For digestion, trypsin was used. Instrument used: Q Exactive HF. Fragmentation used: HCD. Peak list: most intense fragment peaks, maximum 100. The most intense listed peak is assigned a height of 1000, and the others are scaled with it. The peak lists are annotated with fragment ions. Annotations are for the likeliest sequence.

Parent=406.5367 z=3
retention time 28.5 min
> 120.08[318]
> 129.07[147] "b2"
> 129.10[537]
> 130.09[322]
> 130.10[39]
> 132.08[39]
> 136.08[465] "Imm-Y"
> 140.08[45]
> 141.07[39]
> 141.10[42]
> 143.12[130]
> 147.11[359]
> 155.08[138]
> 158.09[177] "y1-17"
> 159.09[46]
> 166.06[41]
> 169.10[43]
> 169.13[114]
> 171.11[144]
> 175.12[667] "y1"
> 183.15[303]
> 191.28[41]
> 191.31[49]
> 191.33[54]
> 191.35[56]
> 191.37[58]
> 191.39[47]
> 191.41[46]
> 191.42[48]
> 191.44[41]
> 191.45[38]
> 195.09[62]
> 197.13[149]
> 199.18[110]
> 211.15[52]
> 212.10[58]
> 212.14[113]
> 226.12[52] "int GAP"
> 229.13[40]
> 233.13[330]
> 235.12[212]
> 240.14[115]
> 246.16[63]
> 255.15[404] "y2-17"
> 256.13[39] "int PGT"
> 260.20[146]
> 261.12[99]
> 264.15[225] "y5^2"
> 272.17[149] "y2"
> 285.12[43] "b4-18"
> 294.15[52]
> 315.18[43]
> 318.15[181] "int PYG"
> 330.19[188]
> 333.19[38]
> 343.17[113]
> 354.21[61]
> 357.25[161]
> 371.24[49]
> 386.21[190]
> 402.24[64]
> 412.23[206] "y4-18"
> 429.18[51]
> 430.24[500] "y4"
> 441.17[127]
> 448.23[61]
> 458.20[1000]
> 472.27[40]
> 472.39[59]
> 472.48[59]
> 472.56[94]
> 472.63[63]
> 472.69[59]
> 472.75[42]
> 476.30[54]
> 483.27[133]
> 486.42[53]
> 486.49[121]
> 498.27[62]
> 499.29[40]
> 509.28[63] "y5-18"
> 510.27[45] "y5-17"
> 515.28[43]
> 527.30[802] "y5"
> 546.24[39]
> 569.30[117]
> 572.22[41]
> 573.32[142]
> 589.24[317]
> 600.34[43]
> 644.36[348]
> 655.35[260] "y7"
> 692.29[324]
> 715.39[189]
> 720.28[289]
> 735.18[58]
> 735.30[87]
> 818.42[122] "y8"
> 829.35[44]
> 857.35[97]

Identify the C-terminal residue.
It is arginine (R).

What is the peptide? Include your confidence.
GASSPYGAPGTPR 99%

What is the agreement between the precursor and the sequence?
The calculated value is m/z 406.5352, and the resulting error is +3.8 ppm.

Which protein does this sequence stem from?
Telomere-associated protein RIF1 (RIF1, Q5UIP0), residues 399 to 411.

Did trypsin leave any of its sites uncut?
No.